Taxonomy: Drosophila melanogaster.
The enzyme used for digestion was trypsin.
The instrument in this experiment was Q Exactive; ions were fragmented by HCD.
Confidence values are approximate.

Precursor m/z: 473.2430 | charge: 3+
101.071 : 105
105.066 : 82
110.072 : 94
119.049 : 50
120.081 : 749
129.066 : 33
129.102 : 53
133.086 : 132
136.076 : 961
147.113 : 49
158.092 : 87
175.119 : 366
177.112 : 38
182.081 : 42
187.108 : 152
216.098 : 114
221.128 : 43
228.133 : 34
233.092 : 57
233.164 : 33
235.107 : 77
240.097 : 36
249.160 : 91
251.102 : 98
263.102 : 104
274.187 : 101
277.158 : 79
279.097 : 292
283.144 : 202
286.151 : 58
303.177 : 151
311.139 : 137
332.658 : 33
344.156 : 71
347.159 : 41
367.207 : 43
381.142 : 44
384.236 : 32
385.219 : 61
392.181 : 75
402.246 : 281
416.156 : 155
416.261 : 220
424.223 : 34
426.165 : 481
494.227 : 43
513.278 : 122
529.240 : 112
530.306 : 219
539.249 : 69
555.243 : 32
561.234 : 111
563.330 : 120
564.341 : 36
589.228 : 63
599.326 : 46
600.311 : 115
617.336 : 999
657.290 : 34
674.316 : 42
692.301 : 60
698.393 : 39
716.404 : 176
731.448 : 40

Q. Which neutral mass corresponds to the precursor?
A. First m/z − 1.00728, then × 3: 1416.707 Da.

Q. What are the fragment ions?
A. 101.071 immonium Q, 120.081 immonium F, 136.076 immonium Y, 158.092 y1-NH3, 175.119 y1, 187.108 int(VS), 216.098 int(SQ), 228.133 int(QV), 235.107 int(DF-CO), 251.102 a2, 263.102 int(DF), 274.187 y2, 279.097 b2, 283.144 int(FY-CO), 311.139 int(FY), 344.156 int(SQQ), 384.236 y3-H2O, 385.219 y3-NH3, 402.246 y3, 424.223 int(FYL), 426.165 b3, 513.278 y4-NH3, 530.306 y4, 539.249 int(DFYL), 561.234 a4, 589.228 b4, 599.326 y5-H2O, 600.311 y5-NH3, 617.336 y5, 698.393 y6-H2O, 716.404 y6

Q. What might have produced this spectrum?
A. {"YDFYLVSQQVR": 0.99}

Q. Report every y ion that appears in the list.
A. y1, y2, y3, y4, y5 and y6.

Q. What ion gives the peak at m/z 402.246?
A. m/z 402.246 represents y3, namely the last 3 residues (QVR), charge 1+.

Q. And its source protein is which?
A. Protein piwi (piwi, Q9VKM1), residues 757 to 767.